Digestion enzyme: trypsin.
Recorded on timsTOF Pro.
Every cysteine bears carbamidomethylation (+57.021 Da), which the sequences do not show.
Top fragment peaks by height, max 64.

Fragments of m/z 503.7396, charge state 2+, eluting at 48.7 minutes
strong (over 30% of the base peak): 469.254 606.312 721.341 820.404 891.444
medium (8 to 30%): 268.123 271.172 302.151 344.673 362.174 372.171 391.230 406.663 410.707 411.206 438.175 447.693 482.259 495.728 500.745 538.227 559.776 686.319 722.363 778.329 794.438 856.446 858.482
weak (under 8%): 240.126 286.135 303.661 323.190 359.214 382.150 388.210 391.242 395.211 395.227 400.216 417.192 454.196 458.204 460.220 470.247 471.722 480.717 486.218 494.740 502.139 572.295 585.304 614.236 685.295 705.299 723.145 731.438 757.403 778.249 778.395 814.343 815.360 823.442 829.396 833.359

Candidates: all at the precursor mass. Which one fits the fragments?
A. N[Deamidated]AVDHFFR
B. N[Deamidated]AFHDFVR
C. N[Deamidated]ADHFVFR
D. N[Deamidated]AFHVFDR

Candidate A: N[Deamidated]AVDHFFR.

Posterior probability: 0.99
Peak assignments: {"469.254": "y3", "606.312": "y4", "303.661": "y4++", "721.341": "y5", "820.404": "y6", "410.707": "y6++", "891.444": "y7", "286.135": "b3", "538.227": "b5", "685.295": "b6", "814.343": "b7-H2O", "494.740": "prec-H2O++"}